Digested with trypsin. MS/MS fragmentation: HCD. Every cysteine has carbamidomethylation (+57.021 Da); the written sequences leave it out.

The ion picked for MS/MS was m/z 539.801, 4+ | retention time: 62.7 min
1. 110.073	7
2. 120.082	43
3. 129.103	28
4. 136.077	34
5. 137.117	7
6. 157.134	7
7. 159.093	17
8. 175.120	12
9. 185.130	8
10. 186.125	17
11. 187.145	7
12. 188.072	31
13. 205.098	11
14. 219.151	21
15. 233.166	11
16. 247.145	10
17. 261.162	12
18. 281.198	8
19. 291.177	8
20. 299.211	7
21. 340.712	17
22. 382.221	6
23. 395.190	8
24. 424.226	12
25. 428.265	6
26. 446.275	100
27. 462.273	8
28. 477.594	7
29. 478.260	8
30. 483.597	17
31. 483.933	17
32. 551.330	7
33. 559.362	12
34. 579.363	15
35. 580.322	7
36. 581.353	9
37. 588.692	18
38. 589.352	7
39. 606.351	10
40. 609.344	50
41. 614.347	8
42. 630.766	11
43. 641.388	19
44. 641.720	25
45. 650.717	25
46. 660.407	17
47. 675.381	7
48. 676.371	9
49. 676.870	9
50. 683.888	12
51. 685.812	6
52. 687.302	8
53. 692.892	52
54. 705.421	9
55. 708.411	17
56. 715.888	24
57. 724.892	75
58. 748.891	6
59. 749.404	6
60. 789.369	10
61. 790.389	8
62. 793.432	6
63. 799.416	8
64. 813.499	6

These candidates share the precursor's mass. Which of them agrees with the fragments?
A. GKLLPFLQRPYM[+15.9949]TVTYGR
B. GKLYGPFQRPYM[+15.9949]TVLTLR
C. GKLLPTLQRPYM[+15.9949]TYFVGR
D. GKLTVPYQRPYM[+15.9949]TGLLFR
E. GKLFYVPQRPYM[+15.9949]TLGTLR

Which one? E, GKLFYVPQRPYM[+15.9949]TLGTLR.

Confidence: 99%
Labelled peaks: b(4) at 446.28, y(12) 2+ at 724.89, y(12)-CH4SO 2+ at 692.89, b(5) at 609.34, imm(F) at 120.08, imm(Y) at 136.08, y(12)-H2O 2+ at 715.89, b(2) at 186.13, y(12) 3+ iso1 at 483.93, b(6) at 708.41, y(12) 3+ at 483.60, y(6) at 660.41, internal-LF at 261.16, y(1) at 175.12, y(5) at 559.36, internal-LFY at 424.23, internal-LF-CO at 233.17, y(11) 2+ iso1 at 676.87, y(11) 2+ at 676.37, b(13) 2+ at 799.42, b(3)-H2O at 281.20, b(11) 2+ at 675.38, b(3) at 299.21, b(12) 2+ at 748.89, internal-PQR at 382.22, b(4)-H2O at 428.27